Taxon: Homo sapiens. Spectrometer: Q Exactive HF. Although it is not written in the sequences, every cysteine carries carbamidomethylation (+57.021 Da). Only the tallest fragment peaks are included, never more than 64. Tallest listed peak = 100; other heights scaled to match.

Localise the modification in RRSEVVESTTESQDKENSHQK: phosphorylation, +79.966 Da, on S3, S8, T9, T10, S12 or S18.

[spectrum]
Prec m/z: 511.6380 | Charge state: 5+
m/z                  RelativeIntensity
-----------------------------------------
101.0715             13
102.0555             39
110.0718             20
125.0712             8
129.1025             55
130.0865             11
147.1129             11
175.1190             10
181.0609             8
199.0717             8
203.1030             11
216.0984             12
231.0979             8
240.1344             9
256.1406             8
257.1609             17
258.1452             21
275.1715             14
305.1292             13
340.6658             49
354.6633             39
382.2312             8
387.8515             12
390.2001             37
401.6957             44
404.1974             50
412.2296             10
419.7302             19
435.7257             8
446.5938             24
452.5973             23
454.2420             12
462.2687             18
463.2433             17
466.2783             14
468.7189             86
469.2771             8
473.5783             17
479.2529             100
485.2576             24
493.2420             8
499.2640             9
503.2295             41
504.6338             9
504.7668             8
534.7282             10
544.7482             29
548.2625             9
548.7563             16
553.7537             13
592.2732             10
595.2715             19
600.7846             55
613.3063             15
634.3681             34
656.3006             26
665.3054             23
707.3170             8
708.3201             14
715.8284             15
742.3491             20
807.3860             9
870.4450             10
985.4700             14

What is seen for b(5)++ at 354.6633, b(6)++ at 404.1974 and b(7)++ at 468.7189 fits S3 and does not fit S8. A fit to b(5)++ at 354.6633, b(6)++ at 404.1974 and b(7)++ at 468.7189 is obtained with S3 and not with T9. Compatible with b(5)++ at 354.6633, b(6)++ at 404.1974 and b(7)++ at 468.7189: S3. Not compatible: T10. Result: site S3, RRS[Phospho]EVVESTTESQDKENSHQK.

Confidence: 99%
What each peak is: 147.1129 y(1), 275.1715 y(2), 412.2296 y(3), 499.2640 y(4), 613.3063 y(5), 742.3491 y(6), 870.4450 y(7), 435.7257 y(7)++, 985.4700 y(8), 493.2420 y(8)++, 600.7846 y(10)++, 665.3054 y(11)++, 715.8284 y(12)++, 305.1292 b(4)++, 708.3201 b(5), 354.6633 b(5)++, 807.3860 b(6), 404.1974 b(6)++, 468.7189 b(7)++, 129.1025 y(1)-H2O, 130.0865 y(1)-NH3, 257.1609 y(2)-H2O, 258.1452 y(2)-NH3, 548.2625 y(9)-H2O++, 548.7563 y(9)-NH3++, 592.2732 y(10)-NH3++, 656.3006 y(11)-H2O++, 707.3170 y(12)-NH3++, 382.2312 b(3)-H3PO4, 256.1406 b(4)-H3PO4++, 419.7302 b(7)-H3PO4++, 463.2433 b(8)-H3PO4++, 503.2295 b(8)-H2O++, 553.7537 b(9)-H2O++, 203.1030 internal-TT, 216.0984 internal-SQ, 231.0979 internal-TE, 101.0715 Imm-Q, 102.0555 Imm-E, 110.0718 Imm-H